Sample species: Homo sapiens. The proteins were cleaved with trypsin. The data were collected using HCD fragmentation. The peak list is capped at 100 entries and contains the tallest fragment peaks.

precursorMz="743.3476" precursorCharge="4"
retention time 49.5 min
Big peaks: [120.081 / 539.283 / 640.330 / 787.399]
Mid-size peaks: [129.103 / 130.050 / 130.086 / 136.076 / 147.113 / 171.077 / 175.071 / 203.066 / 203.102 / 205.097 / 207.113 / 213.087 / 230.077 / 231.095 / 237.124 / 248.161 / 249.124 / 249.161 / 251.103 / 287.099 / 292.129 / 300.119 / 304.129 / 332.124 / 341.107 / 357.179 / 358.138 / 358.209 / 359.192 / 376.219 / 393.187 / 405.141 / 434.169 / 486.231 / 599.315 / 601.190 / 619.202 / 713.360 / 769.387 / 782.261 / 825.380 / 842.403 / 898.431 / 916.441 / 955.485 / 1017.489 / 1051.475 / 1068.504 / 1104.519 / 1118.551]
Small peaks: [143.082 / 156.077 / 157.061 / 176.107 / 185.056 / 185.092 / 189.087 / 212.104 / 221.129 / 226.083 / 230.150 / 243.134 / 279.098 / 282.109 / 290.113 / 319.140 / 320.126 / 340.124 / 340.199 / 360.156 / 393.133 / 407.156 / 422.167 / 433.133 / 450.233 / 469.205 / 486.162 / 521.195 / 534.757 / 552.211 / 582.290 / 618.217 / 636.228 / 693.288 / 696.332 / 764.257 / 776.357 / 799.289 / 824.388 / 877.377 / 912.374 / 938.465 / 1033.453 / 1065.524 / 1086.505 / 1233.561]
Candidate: DSFGNDYIENLKQNDISTEFTYQTK - secure
Calculated monoisotopic mass: 2969.3567 Da | Error: +1.6 ppm | Intensity explained: 70% | Source protein: Ribokinase (RBKS, Q9H477) | Order not fixed by the main ion series: D1-S2, F3-G4, E9-I16
Matched peaks: y1 at 147.113, y2 at 248.161, y3 at 376.219, y4 at 539.283, y5 at 640.330, y6 at 787.399, y7 at 916.441, y8 at 1017.489, y9 at 1104.519, b2 at 203.066, b4 at 407.156, b5 at 521.195, b6 at 636.228, b7 at 799.289, b8 at 912.374, y1-H2O at 129.103, y1-NH3 at 130.086, y2-H2O at 230.150, y3-H2O at 358.209, y3-NH3 at 359.192, y6-H2O at 769.387, y7-H2O at 898.431, y9-H2O at 1086.505, b2-H2O at 185.056, b3-H2O at 332.124, b6-H2O at 618.217, b6-NH3 at 619.202, b7-NH3 at 782.261, a2 at 175.071, internal ST-H2O at 171.077, internal ST at 189.087, internal TE-CO at 203.102, internal FG at 205.097, internal TE-H2O at 213.087, internal FT-CO at 221.129, internal ND at 230.077, internal TE at 231.095, internal IE at 243.134, internal FT at 249.124, internal DY-CO at 251.103, internal DY at 279.098, internal GND at 287.099, internal YQ at 292.129, internal FGN at 319.140, internal IEN at 357.179, internal QND at 358.138, internal FGND at 434.169, internal KQND at 486.231, F immonium at 120.081, Y immonium at 136.076